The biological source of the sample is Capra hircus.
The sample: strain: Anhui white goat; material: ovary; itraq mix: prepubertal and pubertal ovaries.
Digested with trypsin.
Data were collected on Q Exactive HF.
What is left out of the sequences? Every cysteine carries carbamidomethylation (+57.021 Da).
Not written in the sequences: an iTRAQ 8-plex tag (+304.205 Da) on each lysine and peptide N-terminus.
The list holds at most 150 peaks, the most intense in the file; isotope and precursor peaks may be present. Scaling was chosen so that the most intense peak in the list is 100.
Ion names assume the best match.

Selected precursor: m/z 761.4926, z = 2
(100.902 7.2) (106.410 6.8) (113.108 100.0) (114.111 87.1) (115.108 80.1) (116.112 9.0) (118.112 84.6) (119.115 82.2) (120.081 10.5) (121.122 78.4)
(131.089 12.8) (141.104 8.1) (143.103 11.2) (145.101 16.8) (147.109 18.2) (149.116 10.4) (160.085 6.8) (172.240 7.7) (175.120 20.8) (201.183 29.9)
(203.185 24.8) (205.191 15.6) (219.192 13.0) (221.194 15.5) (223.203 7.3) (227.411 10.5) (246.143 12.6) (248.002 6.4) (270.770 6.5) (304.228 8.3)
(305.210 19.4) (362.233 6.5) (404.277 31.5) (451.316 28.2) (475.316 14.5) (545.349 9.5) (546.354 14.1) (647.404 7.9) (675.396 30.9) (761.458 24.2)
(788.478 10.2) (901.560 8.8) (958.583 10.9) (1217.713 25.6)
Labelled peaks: 113.11 tag reporter, 114.11 tag reporter, 115.11 tag reporter, 116.11 tag reporter, 118.11 tag reporter, 119.12 tag reporter, 121.12 tag reporter, 305.21 intact tag, 404.28 b1, 451.32 y1, 475.32 b2, 546.35 b3, 647.40 a4, 675.40 b4, 788.48 b5, 901.56 b6, 958.58 b7
Proposed sequence: VAAEILGIK 99%
Chemical formula: C56[13C]14H124N16[15N]2O18 | Calculated monoisotopic mass: 1520.9751 Da | Intensity explained: 66% | Bond coverage: 8 of 8 | Observed mass: 1520.971 Da | Residues whose order the peaks leave open: none